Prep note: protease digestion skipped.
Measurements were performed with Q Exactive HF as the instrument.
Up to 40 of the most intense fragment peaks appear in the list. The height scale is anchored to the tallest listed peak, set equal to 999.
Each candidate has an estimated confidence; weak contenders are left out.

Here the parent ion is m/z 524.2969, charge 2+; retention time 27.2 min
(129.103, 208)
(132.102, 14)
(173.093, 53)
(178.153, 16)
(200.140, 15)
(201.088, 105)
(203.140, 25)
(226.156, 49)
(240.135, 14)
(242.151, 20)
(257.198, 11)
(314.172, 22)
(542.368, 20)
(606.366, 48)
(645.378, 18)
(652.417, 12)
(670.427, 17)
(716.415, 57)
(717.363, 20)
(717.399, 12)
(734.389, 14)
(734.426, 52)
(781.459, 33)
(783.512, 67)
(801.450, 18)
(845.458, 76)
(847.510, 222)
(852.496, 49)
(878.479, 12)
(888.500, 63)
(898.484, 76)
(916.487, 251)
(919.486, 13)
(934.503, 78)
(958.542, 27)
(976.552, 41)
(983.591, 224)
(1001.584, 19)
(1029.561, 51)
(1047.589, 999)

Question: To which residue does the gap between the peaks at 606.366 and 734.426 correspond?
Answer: The residue mass of glutamine (Q) is 128.059, which matches the gap of 128.060.

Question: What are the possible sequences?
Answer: AELQKM[+15.9949]KAI, 0.99

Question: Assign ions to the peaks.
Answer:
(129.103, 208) unknown
(132.102, 14) y1
(173.093, 53) a2
(178.153, 16) unknown
(200.140, 15) unknown
(201.088, 105) b2
(203.140, 25) y2
(226.156, 49) unknown
(240.135, 14) unknown
(242.151, 20) unknown
(257.198, 11) unknown
(314.172, 22) b3
(542.368, 20) y5-CH4SO
(606.366, 48) y5
(645.378, 18) unknown
(652.417, 12) unknown
(670.427, 17) y6-CH4SO
(716.415, 57) unknown
(717.363, 20) b6
(717.399, 12) y6-NH3
(734.389, 14) unknown
(734.426, 52) y6
(781.459, 33) b7-CH4SO
(783.512, 67) y7-CH4SO
(801.450, 18) unknown
(845.458, 76) b7
(847.510, 222) y7
(852.496, 49) b8-CH4SO
(878.479, 12) unknown
(888.500, 63) a8
(898.484, 76) b8-H2O
(916.487, 251) b8
(919.486, 13) unknown
(934.503, 78) unknown
(958.542, 27) y8-H2O
(976.552, 41) y8
(983.591, 224) unknown
(1001.584, 19) unknown
(1029.561, 51) unknown
(1047.589, 999) precursor

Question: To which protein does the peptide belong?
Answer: Epithelial-stromal interaction protein 1 (EPSTI1, Q96J88), residues 151 to 159.

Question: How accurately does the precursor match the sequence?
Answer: The expected m/z is 524.2970, making the error -0.2 ppm.